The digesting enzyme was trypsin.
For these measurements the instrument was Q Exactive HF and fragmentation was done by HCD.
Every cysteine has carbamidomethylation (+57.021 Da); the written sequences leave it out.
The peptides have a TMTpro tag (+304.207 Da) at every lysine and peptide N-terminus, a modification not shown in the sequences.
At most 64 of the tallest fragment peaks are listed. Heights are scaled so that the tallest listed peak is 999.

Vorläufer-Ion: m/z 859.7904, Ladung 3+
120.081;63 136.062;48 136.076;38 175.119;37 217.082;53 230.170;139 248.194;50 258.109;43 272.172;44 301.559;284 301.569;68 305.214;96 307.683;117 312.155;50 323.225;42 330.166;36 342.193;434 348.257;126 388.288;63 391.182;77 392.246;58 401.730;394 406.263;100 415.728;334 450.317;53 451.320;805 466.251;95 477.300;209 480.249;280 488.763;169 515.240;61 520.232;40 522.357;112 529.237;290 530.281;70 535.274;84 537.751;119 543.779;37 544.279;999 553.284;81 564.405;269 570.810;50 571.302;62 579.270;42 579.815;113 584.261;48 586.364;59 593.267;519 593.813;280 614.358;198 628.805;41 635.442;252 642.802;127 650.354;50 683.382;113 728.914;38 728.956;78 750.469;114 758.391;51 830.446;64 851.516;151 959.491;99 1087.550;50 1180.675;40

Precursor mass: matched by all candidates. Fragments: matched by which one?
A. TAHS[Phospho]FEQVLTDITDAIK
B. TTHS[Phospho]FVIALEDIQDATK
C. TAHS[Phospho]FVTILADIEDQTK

Answer: A (TAHS[Phospho]FEQVLTDITDAIK). Totals of matched b and y ions: 14 for A, 2 for B and 6 for C.

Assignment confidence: confident
Ion assignments: 120.081 -> imm. F | 217.082 -> int TD | 258.109 -> int EQ | 305.214 -> whole tag | 307.683 -> b3^2 | 312.155 -> int LTD-18 | 330.166 -> int LTD | 342.193 -> b4-98^2 | 391.182 -> b4^2 | 406.263 -> b1 | 415.728 -> b5-98^2 | 451.320 -> y1 | 477.300 -> b2 | 480.249 -> b6-98^2 | 520.232 -> b6-18^2 | 529.237 -> b6^2 | 544.279 -> b7-98^2 | 564.405 -> y2 | 584.261 -> b7-18^2 | 586.364 -> a3 | 593.267 -> b7^2 | 593.813 -> b8-98^2 | 614.358 -> b3 | 635.442 -> y3 | 642.802 -> b8^2 | 650.354 -> b9-98^2 | 683.382 -> b4-98 | 750.469 -> y4 | 758.391 -> b11-98^2 | 830.446 -> b5-98 | 851.516 -> y5 | 959.491 -> b6-98 | 1087.550 -> b7-98 | 1180.675 -> y8